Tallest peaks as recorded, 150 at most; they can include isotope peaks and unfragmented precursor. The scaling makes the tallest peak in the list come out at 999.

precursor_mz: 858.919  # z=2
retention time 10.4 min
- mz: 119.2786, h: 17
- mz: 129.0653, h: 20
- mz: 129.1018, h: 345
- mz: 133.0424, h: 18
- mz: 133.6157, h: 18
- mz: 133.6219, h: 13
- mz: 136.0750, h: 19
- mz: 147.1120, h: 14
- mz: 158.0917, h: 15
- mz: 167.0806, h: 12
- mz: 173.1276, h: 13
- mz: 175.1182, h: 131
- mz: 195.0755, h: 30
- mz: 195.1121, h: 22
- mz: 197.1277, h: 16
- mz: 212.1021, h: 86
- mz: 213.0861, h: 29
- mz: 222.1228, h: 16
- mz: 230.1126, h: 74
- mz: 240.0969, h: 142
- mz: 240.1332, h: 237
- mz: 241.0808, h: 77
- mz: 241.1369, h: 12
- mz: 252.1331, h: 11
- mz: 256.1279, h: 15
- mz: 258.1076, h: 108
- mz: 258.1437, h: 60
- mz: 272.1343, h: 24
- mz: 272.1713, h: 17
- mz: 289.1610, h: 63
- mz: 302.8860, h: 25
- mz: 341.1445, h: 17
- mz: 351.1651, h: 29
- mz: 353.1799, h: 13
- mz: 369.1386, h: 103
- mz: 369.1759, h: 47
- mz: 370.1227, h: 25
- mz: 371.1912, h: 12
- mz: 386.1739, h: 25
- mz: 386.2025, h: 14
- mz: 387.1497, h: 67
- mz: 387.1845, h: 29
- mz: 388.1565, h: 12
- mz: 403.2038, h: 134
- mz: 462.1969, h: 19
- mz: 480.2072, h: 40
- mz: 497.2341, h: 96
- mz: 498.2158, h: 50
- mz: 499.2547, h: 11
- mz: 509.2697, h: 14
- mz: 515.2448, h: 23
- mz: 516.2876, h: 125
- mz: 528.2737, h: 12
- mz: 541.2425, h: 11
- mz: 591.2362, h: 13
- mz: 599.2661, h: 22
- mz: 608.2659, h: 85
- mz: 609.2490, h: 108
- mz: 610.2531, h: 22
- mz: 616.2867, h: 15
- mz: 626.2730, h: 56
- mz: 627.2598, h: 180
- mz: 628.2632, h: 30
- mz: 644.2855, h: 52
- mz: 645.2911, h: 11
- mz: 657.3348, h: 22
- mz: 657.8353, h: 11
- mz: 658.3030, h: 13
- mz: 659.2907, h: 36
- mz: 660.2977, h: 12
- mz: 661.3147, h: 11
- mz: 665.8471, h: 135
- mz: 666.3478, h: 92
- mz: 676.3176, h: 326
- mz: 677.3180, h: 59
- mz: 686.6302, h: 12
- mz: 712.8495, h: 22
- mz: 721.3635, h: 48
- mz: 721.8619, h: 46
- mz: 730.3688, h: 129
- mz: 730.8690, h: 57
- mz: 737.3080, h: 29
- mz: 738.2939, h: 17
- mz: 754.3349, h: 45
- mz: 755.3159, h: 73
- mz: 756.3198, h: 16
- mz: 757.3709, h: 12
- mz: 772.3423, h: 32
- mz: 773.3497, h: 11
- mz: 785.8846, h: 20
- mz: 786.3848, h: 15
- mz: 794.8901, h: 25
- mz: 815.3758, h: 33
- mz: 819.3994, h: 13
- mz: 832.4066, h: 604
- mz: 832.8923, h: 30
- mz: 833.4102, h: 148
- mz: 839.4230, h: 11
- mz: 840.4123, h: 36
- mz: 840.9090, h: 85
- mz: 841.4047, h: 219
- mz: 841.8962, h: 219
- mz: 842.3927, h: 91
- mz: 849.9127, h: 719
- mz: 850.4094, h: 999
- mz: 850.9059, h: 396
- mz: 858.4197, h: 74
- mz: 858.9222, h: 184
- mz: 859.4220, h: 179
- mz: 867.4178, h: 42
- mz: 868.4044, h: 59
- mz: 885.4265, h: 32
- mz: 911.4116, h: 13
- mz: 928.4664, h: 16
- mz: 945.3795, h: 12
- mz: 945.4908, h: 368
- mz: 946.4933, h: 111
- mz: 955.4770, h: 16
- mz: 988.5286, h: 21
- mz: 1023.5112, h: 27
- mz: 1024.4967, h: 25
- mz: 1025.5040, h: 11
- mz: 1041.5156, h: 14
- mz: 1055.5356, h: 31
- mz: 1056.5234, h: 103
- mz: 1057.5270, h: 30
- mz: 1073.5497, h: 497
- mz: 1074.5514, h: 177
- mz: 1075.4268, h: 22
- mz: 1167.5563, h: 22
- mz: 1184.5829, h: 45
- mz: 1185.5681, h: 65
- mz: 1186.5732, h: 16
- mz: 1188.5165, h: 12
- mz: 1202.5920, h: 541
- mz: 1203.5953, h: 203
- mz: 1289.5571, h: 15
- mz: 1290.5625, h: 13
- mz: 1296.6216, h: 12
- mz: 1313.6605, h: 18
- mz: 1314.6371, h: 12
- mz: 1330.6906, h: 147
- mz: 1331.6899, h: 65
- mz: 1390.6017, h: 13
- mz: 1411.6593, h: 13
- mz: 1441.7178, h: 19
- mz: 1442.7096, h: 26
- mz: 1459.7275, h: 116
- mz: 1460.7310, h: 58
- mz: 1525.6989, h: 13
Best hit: QEEKEQIK[+27.9949]C[+57.0215]LNNR [fairly confident, 90%]
Modifications: formylation on K8 and carbamidomethylation on C9
Chemical formula: C69H117N23O26S
Calculated monoisotopic mass: 1715.8261 Da
Share of listed intensity explained: 81%
Cleavages seen: 12 of 12
Peak labels: immonium C(cam) at 133.0424, y1-NH3+ at 158.0917, y1+ at 175.1182, a2+ at 230.1126, b2-H2O+ at 240.0969, internal-EK-H2O at 240.1332, b2-NH3+ at 241.0808, internal-EK-H2O 13C at 241.1369, b2+ at 258.1076, internal-EK at 258.1437, y2-NH3+ at 272.1343, y2+ at 289.1610, internal-EQI-H2O at 353.1799, b3-H2O+ at 369.1386, internal-EEK-H2O at 369.1759, b3-NH3+ at 370.1227, internal-EQI at 371.1912, y3-NH3+ at 386.1739, internal-KEQ at 386.2025, b3+ at 387.1497, internal-EEK at 387.1845, b3+ 13C at 388.1565, y3+ at 403.2038, b4-H2O+ at 497.2341, b4-NH3+ at 498.2158, b4+ at 515.2448, y4+ at 516.2876, b5-H2O+ at 626.2730, b5-NH3+ at 627.2598, b5-NH3+ 13C at 628.2632, b5+ at 644.2855, b5+ 13C at 645.2911, y10-NH3++ at 657.3348, y10-NH3++ 13C at 657.8353, y5-NH3+ at 659.2907, y5-NH3+ 13C at 660.2977, y10++ at 665.8471, y10++ 13C at 666.3478, y5+ at 676.3176, y5+ 13C at 677.3180, y11-H2O++ at 721.3635, y11-H2O++ 13C at 721.8619, y11++ at 730.3688, y11++ 13C at 730.8690, b6-H2O+ at 754.3349, b6-NH3+ at 755.3159, b6-NH3+ 13C at 756.3198, b6+ at 772.3423, b6+ 13C at 773.3497, y12-H2O++ at 785.8846, y12-H2O++ 13C at 786.3848, y12++ at 794.8901, y6-NH3+ at 815.3758, y6+ at 832.4066, y6+ 13C at 833.4102, p-H2O++ at 849.9127, p-NH3++ at 850.4094, p-NH3++ 13C at 850.9059, p++ at 858.9222, p++ 13C at 859.4220, b7-H2O+ at 867.4178, b7-NH3+ at 868.4044, b7+ at 885.4265, y7-NH3+ at 928.4664, y7+ at 945.4908, y7+ 13C at 946.4933, b8-H2O+ at 1023.5112, b8-NH3+ at 1024.4967, b8-NH3+ 13C at 1025.5040, b8+ at 1041.5156, y8-NH3+ at 1056.5234, y8-NH3+ 13C at 1057.5270, y8+ at 1073.5497, y8+ 13C at 1074.5514, y9-H2O+ at 1184.5829, y9-NH3+ at 1185.5681, y9-NH3+ 13C at 1186.5732, y9+ at 1202.5920, y9+ 13C at 1203.5953, b10-H2O+ at 1296.6216, y10-NH3+ at 1313.6605, b10+ at 1314.6371, y10+ at 1330.6906, y10+ 13C at 1331.6899, b11-NH3+ at 1411.6593, y11-H2O+ at 1441.7178, y11-NH3+ at 1442.7096, y11+ at 1459.7275, y11+ 13C at 1460.7310, b12-NH3+ at 1525.6989

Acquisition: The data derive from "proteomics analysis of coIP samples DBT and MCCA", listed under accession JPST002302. The sample was sourced from Mus musculus. The sample: genotype: wild type; treatment: anti-MCCA antibody pull-down. Peptides were produced with trypsin as the protease. Note that the data were acquired on Q Exactive with HCD fragmentation.